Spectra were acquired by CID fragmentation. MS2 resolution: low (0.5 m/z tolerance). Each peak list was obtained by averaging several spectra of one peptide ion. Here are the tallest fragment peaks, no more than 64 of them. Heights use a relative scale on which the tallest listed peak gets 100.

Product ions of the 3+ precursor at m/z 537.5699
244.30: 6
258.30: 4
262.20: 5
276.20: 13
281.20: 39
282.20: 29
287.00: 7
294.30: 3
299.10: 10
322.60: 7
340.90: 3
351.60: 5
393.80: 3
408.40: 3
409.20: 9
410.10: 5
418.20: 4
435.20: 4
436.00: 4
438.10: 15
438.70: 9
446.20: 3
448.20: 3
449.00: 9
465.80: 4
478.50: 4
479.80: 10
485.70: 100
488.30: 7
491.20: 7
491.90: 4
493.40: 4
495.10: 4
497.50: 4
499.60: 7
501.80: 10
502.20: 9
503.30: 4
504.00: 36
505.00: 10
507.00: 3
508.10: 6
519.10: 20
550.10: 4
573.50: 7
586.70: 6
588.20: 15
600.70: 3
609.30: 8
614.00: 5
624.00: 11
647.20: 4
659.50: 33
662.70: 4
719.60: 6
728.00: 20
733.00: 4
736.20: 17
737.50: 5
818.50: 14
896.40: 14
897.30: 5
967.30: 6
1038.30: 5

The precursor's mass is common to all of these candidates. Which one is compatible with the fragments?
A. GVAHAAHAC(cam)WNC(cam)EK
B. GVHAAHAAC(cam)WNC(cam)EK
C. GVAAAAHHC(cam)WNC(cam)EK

Answer: B
The number of matched b and y ions is 14 for A, 18 for B and 11 for C.

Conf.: 99%
Identified fragments: 276.20 is y2 | 736.20 is y5 | 896.40 is y6 | 449.00 is y6++ | 967.30 is y7 | 624.00 is y10++ | 659.50 is y11++ | 728.00 is y12++ | 485.70 is y12+++ | 294.30 is b3 | 573.50 is b6 | 438.10 is b9++ | 733.00 is b13++ | 588.20 is y9++ or b11++ | 897.30 is y6 13C